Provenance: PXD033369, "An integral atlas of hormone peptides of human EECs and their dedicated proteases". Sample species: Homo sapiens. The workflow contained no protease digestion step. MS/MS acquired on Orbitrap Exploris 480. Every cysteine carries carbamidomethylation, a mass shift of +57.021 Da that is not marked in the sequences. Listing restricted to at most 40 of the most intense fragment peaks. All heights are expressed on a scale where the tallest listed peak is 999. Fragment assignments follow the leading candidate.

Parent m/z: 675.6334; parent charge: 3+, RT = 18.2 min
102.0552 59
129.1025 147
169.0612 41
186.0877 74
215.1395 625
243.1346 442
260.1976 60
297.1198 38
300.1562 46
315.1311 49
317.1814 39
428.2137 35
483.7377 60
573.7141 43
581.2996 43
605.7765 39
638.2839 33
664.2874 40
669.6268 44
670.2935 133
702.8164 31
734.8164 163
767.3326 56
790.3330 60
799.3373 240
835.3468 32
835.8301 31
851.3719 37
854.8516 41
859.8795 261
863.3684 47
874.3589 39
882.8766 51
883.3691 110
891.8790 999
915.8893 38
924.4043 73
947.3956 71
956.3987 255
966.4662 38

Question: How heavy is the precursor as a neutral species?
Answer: With 1.00728 as the proton mass, (m/z − 1.00728) × 3 = 2023.878 Da.

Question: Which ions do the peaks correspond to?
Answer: 260.1976 = y2 +KL, 581.2996 = y5 +SSM(+15.99), 966.4662 = y8 +NRD, 483.7377 = y8++, 605.7765 = y10++ +ED, 670.2935 = y11++ +E, 734.8164 = y12++ +E, 799.3373 = y13++ +E, 863.3684 = y14++ +Q, 891.8790 = y15++ +G, 956.3987 = y16++ +E, 243.1346 = b2 +LE, 300.1562 = b3 +G, 428.2137 = b4 +Q, 947.3956 = b16++, 702.8164 = y12-CH4SO++, 790.3330 = y13-H2O++, 854.8516 = y14-NH3++, 859.8795 = y15-CH4SO++, 882.8766 = y15-H2O++, 883.3691 = y15-NH3++, 924.4043 = y16-CH4SO++, 215.1395 = a2, 669.6268 = p-H2O+++, 186.0877 = internal GQ, 297.1198 = internal EGQ-H2O, 315.1311 = internal EGQ, 102.0552 = imm. E

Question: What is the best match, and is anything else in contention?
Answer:
* LEGQEEEEDNRDSSM(+15.99)KL (prob. 99%)

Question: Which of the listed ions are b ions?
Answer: b2, b3, b4 and b16.

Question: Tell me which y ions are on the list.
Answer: y2, y5, y8, y10, y11, y12, y13, y14, y15 and y16.

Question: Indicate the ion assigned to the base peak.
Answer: Peak at m/z 891.8790, assigned y15++: the last 15 residues (GQEEEEDNRDSSMKL), charge 2+.